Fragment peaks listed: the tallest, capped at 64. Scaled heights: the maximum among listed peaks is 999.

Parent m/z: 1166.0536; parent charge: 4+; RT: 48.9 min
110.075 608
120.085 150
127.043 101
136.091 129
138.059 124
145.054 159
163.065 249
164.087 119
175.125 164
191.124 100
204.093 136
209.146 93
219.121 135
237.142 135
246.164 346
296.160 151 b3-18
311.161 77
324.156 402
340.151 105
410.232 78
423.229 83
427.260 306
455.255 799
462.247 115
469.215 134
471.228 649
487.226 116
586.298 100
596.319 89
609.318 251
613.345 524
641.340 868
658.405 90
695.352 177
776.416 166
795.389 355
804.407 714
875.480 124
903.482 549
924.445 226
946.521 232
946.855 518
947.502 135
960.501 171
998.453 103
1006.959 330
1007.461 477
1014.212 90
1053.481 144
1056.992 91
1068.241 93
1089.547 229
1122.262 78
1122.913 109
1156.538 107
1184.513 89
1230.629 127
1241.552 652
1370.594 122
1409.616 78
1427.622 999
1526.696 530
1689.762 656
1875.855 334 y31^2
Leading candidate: IAEAWARLDHKFDLM(ox)YAKRAFVHWYVGEGMEEGEFSEAR (confidence 30%); else IAEAWARLDHKFDLMYAKRAFVHWYVGEGM(ox)EEGEFSEAR (confidence 30%)
The site of the modification is ambiguous.

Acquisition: The analysed material came from Homo sapiens. Peptide fragmentation: HCD.